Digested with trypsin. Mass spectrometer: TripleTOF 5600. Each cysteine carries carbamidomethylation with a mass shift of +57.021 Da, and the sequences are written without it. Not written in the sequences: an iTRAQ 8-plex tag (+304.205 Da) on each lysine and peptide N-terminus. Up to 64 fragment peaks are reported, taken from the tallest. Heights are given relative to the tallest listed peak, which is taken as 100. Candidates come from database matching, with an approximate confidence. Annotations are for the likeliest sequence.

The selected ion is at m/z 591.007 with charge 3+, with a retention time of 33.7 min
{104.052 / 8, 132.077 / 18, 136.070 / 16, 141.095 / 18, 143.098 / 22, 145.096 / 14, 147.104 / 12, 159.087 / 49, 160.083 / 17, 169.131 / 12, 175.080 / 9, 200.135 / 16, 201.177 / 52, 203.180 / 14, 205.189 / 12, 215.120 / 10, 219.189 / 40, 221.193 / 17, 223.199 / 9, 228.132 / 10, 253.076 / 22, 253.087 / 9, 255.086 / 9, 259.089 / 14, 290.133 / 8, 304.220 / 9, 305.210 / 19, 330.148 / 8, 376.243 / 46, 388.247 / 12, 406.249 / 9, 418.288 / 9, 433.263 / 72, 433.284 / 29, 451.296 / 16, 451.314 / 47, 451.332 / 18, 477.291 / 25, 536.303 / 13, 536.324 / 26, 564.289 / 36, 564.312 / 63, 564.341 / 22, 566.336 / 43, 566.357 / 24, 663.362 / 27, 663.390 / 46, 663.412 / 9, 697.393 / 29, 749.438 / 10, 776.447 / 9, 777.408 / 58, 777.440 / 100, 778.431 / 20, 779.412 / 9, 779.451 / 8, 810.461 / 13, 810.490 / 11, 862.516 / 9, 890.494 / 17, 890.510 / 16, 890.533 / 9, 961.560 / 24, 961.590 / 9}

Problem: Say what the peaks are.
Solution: {"y1": 451.314, "y2": 566.336, "y3": 697.393, "y4": 810.461, "b1": 376.243, "b2": 433.263, "b3": 564.312, "b4": 663.390, "b5": 777.408, "b6": 890.510, "b7": 961.560, "a3": 536.324, "immonium M": 104.052, "tag ion": 305.210}

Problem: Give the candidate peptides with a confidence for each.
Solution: AGMVNLALMDK
Reliability: very strong

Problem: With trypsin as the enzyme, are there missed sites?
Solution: None present.